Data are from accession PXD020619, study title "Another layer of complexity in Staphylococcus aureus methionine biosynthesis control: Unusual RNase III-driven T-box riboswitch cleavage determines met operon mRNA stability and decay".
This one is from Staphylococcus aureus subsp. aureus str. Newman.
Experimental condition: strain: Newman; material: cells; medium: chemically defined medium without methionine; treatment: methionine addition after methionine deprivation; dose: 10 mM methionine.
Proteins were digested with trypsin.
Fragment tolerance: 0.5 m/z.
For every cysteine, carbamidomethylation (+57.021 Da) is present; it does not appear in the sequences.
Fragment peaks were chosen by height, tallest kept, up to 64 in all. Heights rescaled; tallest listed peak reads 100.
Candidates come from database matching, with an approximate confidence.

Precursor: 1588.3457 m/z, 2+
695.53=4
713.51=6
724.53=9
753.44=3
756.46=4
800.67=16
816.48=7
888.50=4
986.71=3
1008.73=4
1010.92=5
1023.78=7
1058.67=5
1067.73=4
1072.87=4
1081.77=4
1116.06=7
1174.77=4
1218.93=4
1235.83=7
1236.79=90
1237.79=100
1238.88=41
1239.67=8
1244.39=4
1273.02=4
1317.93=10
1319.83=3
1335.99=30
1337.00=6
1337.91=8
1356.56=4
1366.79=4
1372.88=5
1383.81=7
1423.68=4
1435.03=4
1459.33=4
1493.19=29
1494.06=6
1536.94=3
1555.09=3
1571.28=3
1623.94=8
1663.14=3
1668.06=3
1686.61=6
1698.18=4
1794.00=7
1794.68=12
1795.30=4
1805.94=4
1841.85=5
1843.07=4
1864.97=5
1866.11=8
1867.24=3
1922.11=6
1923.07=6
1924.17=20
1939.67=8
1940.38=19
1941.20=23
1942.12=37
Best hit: FGNDIAGVIVEPVAGNMGVVPPIEGFLQGLR[+10.0083]
Confidence: 0.50
Measured neutral mass: 3174.677 Da
Peak assignments:
- b8-H2O, 756.46
- y7, 800.67
- b10, 986.71
- y11-H2O, 1218.93
- y11, 1236.79
- y12-H2O, 1317.93
- y12, 1335.99
- y12 isotope, 1337.00
- y13, 1435.03
- b16-NH3, 1536.94
- b17-NH3, 1668.06
- y17, 1794.00
- b20-H2O, 1922.11
- b20, 1940.38
- b20 isotope, 1941.20